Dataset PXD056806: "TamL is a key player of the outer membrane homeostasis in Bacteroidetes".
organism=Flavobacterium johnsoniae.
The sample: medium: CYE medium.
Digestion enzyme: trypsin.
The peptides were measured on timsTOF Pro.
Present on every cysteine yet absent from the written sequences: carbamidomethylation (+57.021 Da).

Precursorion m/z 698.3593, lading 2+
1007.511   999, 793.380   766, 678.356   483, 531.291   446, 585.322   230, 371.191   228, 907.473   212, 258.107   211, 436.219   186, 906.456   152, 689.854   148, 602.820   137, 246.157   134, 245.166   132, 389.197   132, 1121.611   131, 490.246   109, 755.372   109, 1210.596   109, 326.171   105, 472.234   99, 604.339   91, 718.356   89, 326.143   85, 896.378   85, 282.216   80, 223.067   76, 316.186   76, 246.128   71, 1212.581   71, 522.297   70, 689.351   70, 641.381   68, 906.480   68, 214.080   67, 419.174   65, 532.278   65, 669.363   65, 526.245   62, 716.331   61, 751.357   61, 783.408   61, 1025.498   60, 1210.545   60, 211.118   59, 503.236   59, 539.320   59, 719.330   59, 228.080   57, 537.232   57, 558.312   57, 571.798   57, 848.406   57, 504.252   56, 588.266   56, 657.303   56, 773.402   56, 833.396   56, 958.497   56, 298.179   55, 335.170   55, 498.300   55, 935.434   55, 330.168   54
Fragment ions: 246.157 is y2 | 531.291 is y5 | 678.356 is y6 | 793.380 is y7 | 906.456 is y8 | 1007.511 is y9 | 504.252 is y9^2+ | 389.197 is b4 | 490.246 is b5 | 718.356 is b7 | 602.820 is y11-NH3^2+ | 258.107 is b3-H2O | 371.191 is b4-H2O | 472.234 is b5-H2O | 585.322 is b6-H2O | 689.351 is precursor-H2O^2+ | 689.854 is precursor-NH3^2+ | 316.186 is int TLT
What it could be:
1) SSTLTLDFGIDAR (0.99)
PTMs: none
Monoisotopic mass: 1394.7042 Da
Mass error: -0.1 ppm
Cleavages seen: 6 of 12
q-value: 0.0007
From protein: TonB-dependent Receptor Plug Domain (SAMN05444388_10978, A0A1M5S0F2)
Organism: Flavobacterium johnsoniae
Measured neutral mass: 1394.704 Da
Residues whose order the peaks leave open: S1-L4, G9-D11, A12-R13